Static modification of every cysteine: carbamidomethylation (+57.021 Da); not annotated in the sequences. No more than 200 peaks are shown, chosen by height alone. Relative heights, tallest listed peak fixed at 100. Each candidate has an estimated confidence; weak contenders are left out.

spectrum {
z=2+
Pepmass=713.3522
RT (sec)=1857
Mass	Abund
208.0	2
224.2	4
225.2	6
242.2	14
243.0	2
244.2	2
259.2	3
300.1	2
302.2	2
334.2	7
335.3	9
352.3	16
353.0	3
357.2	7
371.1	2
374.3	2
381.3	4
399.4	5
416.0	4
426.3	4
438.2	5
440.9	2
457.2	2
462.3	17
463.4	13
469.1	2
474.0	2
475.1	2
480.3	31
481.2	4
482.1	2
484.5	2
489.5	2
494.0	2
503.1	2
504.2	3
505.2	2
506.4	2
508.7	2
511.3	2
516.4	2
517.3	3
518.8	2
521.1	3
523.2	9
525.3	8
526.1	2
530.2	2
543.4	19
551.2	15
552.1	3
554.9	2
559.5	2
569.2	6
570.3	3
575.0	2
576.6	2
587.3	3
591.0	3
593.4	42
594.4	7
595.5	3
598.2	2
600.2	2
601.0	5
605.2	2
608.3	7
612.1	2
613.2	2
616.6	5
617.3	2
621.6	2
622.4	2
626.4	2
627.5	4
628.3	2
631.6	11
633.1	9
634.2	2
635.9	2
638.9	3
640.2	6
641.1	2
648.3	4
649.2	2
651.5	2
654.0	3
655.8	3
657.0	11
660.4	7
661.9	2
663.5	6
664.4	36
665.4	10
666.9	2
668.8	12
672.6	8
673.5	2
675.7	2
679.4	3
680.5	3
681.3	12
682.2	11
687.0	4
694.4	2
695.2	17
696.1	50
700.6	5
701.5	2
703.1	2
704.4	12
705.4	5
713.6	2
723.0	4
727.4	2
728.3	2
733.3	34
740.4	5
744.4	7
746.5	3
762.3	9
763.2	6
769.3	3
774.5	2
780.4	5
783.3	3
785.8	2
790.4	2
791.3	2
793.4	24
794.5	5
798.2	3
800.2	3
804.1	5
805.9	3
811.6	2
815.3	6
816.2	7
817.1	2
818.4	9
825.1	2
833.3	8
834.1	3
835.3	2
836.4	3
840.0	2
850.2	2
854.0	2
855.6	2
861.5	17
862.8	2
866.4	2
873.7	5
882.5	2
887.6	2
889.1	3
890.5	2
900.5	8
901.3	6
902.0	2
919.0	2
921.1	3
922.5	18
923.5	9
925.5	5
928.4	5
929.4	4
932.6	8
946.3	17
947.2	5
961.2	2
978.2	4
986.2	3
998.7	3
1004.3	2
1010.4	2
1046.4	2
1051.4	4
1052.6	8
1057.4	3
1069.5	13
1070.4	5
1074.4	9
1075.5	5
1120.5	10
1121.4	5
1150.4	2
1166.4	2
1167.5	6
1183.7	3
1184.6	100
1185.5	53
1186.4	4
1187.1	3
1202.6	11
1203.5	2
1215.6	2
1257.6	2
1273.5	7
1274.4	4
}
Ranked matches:
#1 LQDM[Oxidation]EEALQQAK[Label:13C(6)]: 0.99
Modified residues: oxidation on M4 and a heavy SILAC label on K12; Elemental formula: C52[13C]6H98N16O23S; Monoisotopic mass: 1424.6913 Da; Precursor error: -1.0 ppm; Intensity explained: 43%; Bonds covered: 11 of 11; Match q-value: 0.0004; From protein: Keratin, type II cytoskeletal 1b (Krt77, Q6IFZ6); Species: Mus musculus
Labelled peaks:
y3 352.3
y4 480.3
y5 593.4
y6 664.4
y7 793.4
y8 922.5
y9 1069.5
y10 1184.6
y11++ 657.0
b2 242.2
b3 357.2
b4 504.2
b6 762.3
b7 833.3
b8 946.3
b9 1074.4
b10 1202.6
b11 1273.5
y3-H2O 334.2
y10-NH3 1167.5
b2-NH3 225.2
b7-H2O 815.3
b8-H2O 928.4
b9-NH3 1057.4
precursor-H2O++ 704.4
y4 isotope 481.2
y5 isotope 594.4
y6 isotope 665.4
b6 isotope 763.2
y7 isotope 794.5
b7 isotope 834.1
y8 isotope 923.5
b8 isotope 947.2
y9 isotope 1070.4
b9 isotope 1075.5
y10 isotope 1185.5
b10 isotope 1203.5
b11 isotope 1274.4

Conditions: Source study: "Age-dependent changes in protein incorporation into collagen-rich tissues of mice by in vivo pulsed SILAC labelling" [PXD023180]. The sample under study is from Mus musculus. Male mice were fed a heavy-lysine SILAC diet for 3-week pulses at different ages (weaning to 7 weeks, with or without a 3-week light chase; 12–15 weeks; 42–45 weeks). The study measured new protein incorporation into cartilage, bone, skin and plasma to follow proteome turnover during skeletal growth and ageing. Sample details: treatment: pulsed SILAC heavy lysine diet. Proteolytic enzyme: trypsin. Frag. method: CID. Fragment m/z values are accurate only to about 0.5.